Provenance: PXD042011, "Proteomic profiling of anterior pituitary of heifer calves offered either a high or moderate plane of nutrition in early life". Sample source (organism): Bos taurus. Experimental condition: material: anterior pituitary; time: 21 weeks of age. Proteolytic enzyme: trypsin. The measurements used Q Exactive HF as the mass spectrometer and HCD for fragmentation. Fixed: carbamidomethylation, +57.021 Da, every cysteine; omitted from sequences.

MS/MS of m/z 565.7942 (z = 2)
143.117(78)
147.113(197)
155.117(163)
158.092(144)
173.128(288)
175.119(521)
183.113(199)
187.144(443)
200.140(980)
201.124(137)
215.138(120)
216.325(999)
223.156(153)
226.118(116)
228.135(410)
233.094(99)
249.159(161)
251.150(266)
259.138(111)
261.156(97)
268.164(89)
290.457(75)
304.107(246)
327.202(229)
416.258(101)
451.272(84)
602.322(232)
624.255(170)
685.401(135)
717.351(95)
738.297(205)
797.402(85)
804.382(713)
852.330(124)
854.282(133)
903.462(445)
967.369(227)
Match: NLVSDADIQR
Conf.: 0.99
PTMs: none; Chemical formula: C46H79N15O18; Calculated mass: 1129.5728 Da; Error: +1.0 ppm; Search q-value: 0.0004; Neutral mass: 1129.574 Da
Interpreted peaks: [(175.12, "y1"), (416.26, "y3"), (602.32, "y5"), (717.35, "y6"), (804.38, "y7"), (903.46, "y8"), (228.14, "b2"), (327.20, "b3"), (158.09, "y1-NH3"), (200.14, "a2")]